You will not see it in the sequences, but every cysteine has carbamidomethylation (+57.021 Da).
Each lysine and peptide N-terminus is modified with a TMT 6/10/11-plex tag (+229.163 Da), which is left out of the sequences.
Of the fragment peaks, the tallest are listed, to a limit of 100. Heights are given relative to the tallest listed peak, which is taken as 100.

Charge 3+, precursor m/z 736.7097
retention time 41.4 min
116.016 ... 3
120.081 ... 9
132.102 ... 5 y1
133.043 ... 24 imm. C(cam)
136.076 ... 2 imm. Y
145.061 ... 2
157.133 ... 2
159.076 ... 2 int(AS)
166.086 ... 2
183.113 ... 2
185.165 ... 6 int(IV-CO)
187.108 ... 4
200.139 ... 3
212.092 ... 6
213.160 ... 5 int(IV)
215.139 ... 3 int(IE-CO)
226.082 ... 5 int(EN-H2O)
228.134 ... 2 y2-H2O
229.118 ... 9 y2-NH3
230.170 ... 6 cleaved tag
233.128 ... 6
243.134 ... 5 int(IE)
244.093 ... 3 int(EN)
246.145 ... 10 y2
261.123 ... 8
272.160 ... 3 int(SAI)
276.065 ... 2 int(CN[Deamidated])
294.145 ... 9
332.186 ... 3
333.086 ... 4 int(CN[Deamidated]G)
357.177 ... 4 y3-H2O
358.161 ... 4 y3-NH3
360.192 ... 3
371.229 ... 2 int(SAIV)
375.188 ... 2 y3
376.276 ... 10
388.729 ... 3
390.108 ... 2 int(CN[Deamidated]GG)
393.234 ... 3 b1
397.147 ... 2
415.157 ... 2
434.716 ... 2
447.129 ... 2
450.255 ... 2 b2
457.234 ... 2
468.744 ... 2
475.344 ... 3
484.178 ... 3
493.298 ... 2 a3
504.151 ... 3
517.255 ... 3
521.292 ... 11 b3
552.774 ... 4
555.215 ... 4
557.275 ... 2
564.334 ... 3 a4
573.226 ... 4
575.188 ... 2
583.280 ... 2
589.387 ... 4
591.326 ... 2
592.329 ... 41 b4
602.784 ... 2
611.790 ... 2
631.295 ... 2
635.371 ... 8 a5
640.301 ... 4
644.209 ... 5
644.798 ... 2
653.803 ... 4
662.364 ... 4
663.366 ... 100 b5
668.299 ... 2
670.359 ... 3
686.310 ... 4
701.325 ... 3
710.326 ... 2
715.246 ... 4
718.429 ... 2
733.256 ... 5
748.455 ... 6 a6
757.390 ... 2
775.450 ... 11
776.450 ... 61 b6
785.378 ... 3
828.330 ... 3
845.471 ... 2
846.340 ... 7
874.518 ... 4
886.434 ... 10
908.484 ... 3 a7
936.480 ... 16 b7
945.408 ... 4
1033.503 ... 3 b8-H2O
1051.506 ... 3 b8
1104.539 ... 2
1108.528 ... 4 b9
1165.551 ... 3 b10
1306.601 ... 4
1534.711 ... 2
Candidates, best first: {"YGAAAICN[Deamidated]GGGGASAIVIENL": 0.50, "YGAAAICN[Deamidated]GGGGASAIVIENI": 0.50}
Neutral mass: 2207.107 Da

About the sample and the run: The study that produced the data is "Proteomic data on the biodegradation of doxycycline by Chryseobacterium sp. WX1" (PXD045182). The sample was taken from Chryseobacterium sp. P567. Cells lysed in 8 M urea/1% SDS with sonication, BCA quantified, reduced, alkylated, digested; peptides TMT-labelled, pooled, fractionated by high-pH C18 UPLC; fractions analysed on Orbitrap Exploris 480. The sample: strain: WX1; material: cells; time: 24 h; medium: doxycycline degradation medium. Peptides were generated by digestion with trypsin. Peptides were fragmented with HCD and the spectra were recorded on Orbitrap Exploris 480.